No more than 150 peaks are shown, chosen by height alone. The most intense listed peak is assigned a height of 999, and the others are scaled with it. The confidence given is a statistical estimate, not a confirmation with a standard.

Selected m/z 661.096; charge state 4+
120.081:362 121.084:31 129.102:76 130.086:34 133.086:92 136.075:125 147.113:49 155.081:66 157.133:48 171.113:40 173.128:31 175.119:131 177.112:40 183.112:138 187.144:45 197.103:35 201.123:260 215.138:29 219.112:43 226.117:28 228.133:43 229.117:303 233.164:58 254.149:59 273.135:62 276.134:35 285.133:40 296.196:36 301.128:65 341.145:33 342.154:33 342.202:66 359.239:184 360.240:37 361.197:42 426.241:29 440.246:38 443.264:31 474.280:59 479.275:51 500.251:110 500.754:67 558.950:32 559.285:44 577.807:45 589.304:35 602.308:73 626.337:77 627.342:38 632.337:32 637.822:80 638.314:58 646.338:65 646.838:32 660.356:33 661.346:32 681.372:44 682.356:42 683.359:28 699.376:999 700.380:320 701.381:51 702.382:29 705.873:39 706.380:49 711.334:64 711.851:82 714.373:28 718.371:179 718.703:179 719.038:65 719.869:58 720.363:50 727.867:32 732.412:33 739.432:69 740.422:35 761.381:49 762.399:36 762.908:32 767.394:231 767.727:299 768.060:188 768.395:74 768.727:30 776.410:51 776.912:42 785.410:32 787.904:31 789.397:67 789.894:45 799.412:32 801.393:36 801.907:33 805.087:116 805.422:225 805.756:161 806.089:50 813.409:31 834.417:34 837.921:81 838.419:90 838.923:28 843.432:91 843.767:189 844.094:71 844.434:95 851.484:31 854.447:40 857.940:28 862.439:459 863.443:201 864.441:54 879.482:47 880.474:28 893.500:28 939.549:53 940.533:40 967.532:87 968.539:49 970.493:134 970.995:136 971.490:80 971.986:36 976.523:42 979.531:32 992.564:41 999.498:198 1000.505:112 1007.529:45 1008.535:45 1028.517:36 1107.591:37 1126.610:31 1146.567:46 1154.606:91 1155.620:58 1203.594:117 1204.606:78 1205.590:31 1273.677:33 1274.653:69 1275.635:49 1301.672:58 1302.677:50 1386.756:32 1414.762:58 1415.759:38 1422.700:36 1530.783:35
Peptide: LDLFGRPPAPGVFAGFHYPQDLAR
Conf.: very strong, 99%
Next best: none
Monoisotopic mass: 2640.3601 Da
Source protein: Fibrosin-1-like protein (FBRSL1, Q9HCM7)
Position in protein: 625-648
Residues the ladder does not order: G5-R6, P7-A9, G11-F13, P19-D21
Assigned peaks: imm F at 120.08, imm F isotope at 121.08, imm Y at 136.08, internal PG at 155.08, y1 at 175.12, a2 at 201.12, internal FA at 219.11, internal PQ at 226.12, b2 at 229.12, internal PGV at 254.15, internal HY-CO at 273.14, internal FAG at 276.13, internal FH at 285.13, internal HY at 301.13, internal PQD at 341.15, internal GFH at 342.15, b3 at 342.20, y3 at 359.24, y3 isotope at 360.24, internal FGR at 361.20, internal LFGR at 474.28, y8++ at 500.25, y8++ isotope at 500.75, y15+++ at 558.95, y15+++ isotope at 559.29, y11++ at 637.82, y6-H2O at 681.37, y6-NH3 at 682.36, y6-NH3 isotope at 683.36, y6 at 699.38, y6 isotope at 700.38, y6 2nd isotope at 701.38, y6 3rd isotope at 702.38, y20+++ at 718.37, y20+++ isotope at 718.70, y20+++ 2nd isotope at 719.04, y21+++ at 767.39, y21+++ isotope at 767.73, y21+++ 2nd isotope at 768.06, y21+++ 3rd isotope at 768.40, y14++ at 789.40, y14++ isotope at 789.89, b22+++ at 799.41, y22+++ at 805.09, y22+++ isotope at 805.42, y22+++ 2nd isotope at 805.76, y22+++ 3rd isotope at 806.09, y15++ at 837.92, y15++ isotope at 838.42, y15++ 2nd isotope at 838.92, y23+++ at 843.43, y23+++ isotope at 843.77, y7 at 862.44, y7 isotope at 863.44, y7 2nd isotope at 864.44, b9 at 967.53, b9 isotope at 968.54, y18++ at 970.49, y18++ isotope at 971.00, y18++ 2nd isotope at 971.49, y18++ 3rd isotope at 971.99, y8 at 999.50, y8 isotope at 1000.51, y9 at 1146.57, y10 at 1203.59, y10 isotope at 1204.61

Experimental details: Species: Homo sapiens. The sample: run type: fraction series; strain: HEK293; material: cells; dose: 250 µg peptide; fraction: 06. Proteins were subjected to digestion with trypsin. Ions fragmented via HCD.